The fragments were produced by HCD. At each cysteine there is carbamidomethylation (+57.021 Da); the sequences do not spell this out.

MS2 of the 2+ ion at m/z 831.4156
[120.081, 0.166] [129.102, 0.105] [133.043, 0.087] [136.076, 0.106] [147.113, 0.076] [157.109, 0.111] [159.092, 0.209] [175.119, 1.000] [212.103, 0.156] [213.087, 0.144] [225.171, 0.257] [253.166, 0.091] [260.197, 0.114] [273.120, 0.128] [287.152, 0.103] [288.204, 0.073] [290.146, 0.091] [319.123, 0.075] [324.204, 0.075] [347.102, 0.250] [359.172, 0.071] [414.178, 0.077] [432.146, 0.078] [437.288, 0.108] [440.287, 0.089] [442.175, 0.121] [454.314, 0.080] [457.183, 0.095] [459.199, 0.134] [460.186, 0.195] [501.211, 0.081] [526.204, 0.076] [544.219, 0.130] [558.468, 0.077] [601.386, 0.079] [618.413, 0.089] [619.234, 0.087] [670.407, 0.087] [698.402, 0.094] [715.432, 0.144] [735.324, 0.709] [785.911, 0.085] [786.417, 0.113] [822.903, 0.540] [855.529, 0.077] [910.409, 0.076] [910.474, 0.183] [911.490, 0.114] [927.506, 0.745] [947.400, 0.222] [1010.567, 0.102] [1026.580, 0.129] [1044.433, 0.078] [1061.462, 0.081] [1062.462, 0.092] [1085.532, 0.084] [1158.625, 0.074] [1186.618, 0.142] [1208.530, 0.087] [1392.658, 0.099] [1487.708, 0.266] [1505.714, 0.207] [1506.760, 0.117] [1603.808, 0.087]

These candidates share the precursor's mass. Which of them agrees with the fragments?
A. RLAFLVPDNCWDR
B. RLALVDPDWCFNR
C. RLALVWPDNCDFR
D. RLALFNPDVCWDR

RLALFNPDVCWDR (D).

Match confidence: 0.99
Fragment assignments: {"y1": 175.12, "b8": 927.51, "y5": 735.32, "precursor-NH3++": 822.90, "b12": 1487.71, "y7": 947.40, "Imm-W": 159.09, "y12": 1505.71, "b8-NH3": 910.47, "Imm-F": 120.08, "NP internal": 212.10, "b6": 715.43, "PD internal": 213.09, "b10": 1186.62, "y3-NH3": 459.20, "b9": 1026.58, "y2-NH3": 273.12, "y1-H2O": 157.11, "b4-NH3": 437.29, "y11": 1392.66, "b6-NH3": 698.40, "y8 isotope": 1062.46, "b2-NH3": 253.17, "y2": 290.15, "y9": 1208.53, "Imm-C(cam)": 133.04, "y4-NH3": 619.23, "y8": 1061.46, "b4": 454.31, "b5": 601.39, "y8-NH3": 1044.43, "b3-NH3": 324.20, "FNP internal": 359.17}